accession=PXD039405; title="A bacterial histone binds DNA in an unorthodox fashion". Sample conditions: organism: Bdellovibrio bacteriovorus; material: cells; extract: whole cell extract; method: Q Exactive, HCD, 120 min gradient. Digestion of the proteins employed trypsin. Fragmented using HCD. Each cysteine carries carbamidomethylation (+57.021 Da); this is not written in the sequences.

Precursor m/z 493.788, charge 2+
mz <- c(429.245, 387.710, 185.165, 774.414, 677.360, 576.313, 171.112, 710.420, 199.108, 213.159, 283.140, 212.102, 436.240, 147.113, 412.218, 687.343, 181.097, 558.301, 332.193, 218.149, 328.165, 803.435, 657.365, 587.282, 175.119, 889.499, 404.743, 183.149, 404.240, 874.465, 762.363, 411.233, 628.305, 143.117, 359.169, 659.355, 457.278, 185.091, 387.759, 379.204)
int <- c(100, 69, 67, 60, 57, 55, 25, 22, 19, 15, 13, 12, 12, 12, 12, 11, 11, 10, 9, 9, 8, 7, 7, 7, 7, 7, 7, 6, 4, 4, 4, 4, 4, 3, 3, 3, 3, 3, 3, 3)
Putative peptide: LVPTFPNAK
Estimated confidence: firm
Intensity explained: 80% | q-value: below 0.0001 | Organism: Bdellovibrio bacteriovorus
Marked peaks:
ion	m/z
y1	147.113
internal PT-CO	171.112
internal PT-H2O	181.097
a2	185.165
internal PT	199.108
internal PN	212.102
b2	213.159
y2	218.149
internal PNA	283.140
y3	332.193
internal FPN	359.169
y7(2+)	387.710
y4-H2O	411.233
y4-NH3	412.218
y4	429.245
y5	576.313
internal PTFPNA	628.305
y6-H2O	659.355
y6	677.360
y7	774.414